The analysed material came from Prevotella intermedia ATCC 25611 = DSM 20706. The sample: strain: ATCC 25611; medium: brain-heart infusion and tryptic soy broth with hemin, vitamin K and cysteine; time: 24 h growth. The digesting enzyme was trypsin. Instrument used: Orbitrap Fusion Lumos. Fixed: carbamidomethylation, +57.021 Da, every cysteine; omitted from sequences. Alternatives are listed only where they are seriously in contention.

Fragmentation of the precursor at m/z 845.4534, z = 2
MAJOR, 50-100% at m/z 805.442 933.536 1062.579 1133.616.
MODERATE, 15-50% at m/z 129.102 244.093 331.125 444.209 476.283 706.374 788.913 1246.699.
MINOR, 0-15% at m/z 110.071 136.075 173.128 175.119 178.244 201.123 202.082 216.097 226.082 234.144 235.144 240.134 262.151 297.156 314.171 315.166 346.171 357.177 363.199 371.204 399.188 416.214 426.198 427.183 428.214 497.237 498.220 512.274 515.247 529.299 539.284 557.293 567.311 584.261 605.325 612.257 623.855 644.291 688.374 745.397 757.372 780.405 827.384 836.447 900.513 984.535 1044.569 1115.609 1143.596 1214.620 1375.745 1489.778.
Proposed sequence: ISNELAEKVTEITSR - almost certain
Theoretical neutral mass: 1688.8945 Da
Precursor mass error: -1.3 ppm
Intensity explained: 85%
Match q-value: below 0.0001
Protein match: D-alanine--D-alanine ligase (ddl, A0AAJ3RSE2)
Residues: 250-264
Taxon: Prevotella intermedia
Order taken from the database: none
Peak labels:
173.128	a2
175.119	y1
201.123	b2
202.082	int SN
216.097	int NE-CO
226.082	int NE-H2O
244.093	int NE
262.151	y2
297.156	b3-H2O
314.171	int ELA
315.166	b3
331.125	int SNE
346.171	y3-NH3
357.177	int NEL
363.199	y3
416.214	a4
426.198	b4-H2O
427.183	b4-NH3
428.214	int NELA
444.209	b4
476.283	y4
529.299	a5
539.284	b5-H2O
557.293	b5
567.311	y10++
605.325	y5
623.855	y11++
688.374	y12++
706.374	y6
745.397	y13++
757.372	b7
780.405	y14-NH3++
788.913	y14++
805.442	y7
836.447	prec-H2O++
933.536	y8
984.535	b9
1044.569	y9-H2O
1062.579	y9
1115.609	y10-H2O
1133.616	y10
1214.620	b11
1246.699	y11
1375.745	y12
1489.778	y13